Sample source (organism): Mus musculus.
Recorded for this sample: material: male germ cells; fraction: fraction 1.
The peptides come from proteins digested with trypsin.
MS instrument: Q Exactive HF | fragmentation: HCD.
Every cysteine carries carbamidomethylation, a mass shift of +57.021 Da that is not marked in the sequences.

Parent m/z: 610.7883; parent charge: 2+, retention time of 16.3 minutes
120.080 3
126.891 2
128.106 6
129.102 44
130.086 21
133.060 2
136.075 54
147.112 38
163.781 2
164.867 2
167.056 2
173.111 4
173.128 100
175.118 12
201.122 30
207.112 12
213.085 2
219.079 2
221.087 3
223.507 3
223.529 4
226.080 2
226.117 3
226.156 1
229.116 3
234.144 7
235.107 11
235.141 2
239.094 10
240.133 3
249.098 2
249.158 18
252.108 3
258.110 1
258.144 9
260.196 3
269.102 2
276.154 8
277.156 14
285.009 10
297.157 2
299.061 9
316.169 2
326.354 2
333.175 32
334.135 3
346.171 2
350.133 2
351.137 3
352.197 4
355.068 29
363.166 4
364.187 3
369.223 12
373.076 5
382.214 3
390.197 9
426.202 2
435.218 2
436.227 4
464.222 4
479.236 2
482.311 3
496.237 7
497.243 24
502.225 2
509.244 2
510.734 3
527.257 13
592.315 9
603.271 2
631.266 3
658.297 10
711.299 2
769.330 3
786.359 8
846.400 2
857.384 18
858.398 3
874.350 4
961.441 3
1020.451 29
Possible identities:
1. TVYAQMHNEK (confidence 99%)
Mods: none
Elemental formula: C52H81N15O17S
Calculated monoisotopic mass: 1219.5656 Da
Precursor mass error: -2.9 ppm
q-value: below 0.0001
Protein's organism: Mus musculus
Neutral mass: 1219.562 Da
Assigned peaks: y1+ +K = 147.112, y2+ +E = 276.154, y3+ +N = 390.197, y4+ +H = 527.257, y5+ +M = 658.297, y6+ +Q = 786.359, y7+ +A = 857.384, y8+ +Y = 1020.451, y8++ = 510.734, b2+ +TV = 201.122, b3+ +Y = 364.187, b4+ +A = 435.218, y1-H2O+ = 129.102, y1-NH3+ = 130.086, y2-H2O+ = 258.144, y4-H2O+ = 509.244, y6-NH3+ = 769.330, y8-NH3++ = 502.225, b3-H2O+ = 346.171, a2+ = 173.128, YA-CO internal = 207.112, YA internal = 235.107, HN internal = 252.108, YAQ internal = 363.166, Imm-Y = 136.075